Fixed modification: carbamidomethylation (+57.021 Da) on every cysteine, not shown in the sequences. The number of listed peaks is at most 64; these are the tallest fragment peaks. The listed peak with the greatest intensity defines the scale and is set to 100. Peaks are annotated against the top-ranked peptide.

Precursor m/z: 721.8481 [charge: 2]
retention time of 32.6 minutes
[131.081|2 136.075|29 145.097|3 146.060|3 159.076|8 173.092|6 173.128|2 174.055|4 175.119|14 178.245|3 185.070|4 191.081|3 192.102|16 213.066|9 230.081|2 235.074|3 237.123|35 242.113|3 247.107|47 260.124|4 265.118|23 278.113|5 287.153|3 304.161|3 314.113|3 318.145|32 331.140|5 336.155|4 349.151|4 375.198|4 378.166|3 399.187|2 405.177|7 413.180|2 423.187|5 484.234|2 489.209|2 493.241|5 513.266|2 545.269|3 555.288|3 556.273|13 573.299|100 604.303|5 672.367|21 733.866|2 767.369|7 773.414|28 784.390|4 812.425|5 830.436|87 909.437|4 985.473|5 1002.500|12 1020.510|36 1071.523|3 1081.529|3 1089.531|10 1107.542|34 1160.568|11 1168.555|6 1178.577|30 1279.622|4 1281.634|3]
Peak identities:
175.119	y1
304.161	y2
375.198	y3
573.299	y5
672.367	y6
773.414	y7
830.436	y8
1020.510	y9
1107.542	y10
1178.577	y11
1279.622	y12
265.118	b2
336.155	b3
423.187	b4
555.288	y5-H2O
556.273	y5-NH3
812.425	y8-H2O
1002.500	y9-H2O
1089.531	y10-H2O
545.269	y10-H2O^2
1160.568	y11-H2O
247.107	b2-H2O
318.145	b3-H2O
405.177	b4-H2O
237.123	a2
131.081	int AS-CO
145.097	int TA-CO
159.076	int AS
173.092	int TA
242.113	int TAS-H2O
260.124	int TAS
278.113	int SW[+3.9949]
331.140	int ASW[+3.9949]-H2O
349.151	int ASW[+3.9949]
399.187	int PTAE
136.075	Y immonium
Plausible peptides:
  YTASW[+3.9949]GTVPTAER (0.90)
Mods: oxidation to kynurenine on W5
Monoisotopic mass: 1441.6838 Da
Intensity explained: 85%
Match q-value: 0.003
From protein: Uncharacterized protein (CTM46_00960, A0A2D3LHS0)
Protein positions: 353-365
Species: Prevotella intermedia
Order taken from the database: P9-T10

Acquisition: The sample was prepared from Prevotella intermedia ATCC 25611 = DSM 20706. Sample details: strain: ATCC 25611. The digest was prepared with trypsin. The mass spectrometer used for acquisition was Orbitrap Fusion Lumos.